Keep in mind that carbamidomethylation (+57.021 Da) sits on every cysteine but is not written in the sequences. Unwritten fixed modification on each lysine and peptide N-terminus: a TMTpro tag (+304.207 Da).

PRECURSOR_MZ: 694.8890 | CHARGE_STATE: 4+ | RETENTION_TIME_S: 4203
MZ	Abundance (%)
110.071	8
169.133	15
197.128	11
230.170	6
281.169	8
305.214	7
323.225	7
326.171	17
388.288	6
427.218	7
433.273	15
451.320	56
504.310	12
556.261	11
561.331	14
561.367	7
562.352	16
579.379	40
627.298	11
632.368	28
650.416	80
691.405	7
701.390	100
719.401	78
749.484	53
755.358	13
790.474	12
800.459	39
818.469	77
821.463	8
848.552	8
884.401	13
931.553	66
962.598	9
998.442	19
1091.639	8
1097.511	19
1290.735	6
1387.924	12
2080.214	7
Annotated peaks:
* 451.320 = y1
* 579.379 = y2
* 650.416 = y3
* 749.484 = y4
* 848.552 = y5
* 962.598 = y6
* 1091.639 = y7
* 1290.735 = y9
* 433.273 = b1
* 504.310 = b2
* 561.331 = b3
* 632.368 = b4
* 719.401 = b5
* 818.469 = b6
* 931.553 = b7
* 561.367 = y2-H2O
* 562.352 = y2-NH3
* 701.390 = b5-H2O
* 800.459 = b6-H2O
* 691.405 = a5
* 790.474 = a6
* 169.133 = PV-CO internal
* 197.128 = PV internal
* 326.171 = PVE internal
* 427.218 = PVET internal
* 556.261 = PVETE internal
* 627.298 = PVETEA internal
* 305.214 = tag ion
Peptide matches:
  QAGASVLPVETEAQENVVAQK (prob. 99%)
Molecular formula: C108[13C]14H204N28[15N]4O40; Mass error: +0.2 ppm; Bonds covered: 15 of 20; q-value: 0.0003; From protein: Erythrocyte membrane protein band 4.1-like 2 (Epb41l2, A0A0G2K162); Protein positions: 845-865; Taxon: Rattus norvegicus; Neutral mass: 2775.527 Da

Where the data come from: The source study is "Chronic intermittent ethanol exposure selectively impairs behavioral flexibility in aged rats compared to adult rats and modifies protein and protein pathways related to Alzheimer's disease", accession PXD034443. Derived from Rattus norvegicus. Conditions of this sample: material: hippocampus; time: young adult (8 weeks old at start); tmt mix: ethanol gavage and water gavage rats; fraction: 19. Protease: trypsin. The mass spectrometer used for acquisition was Q Exactive HF.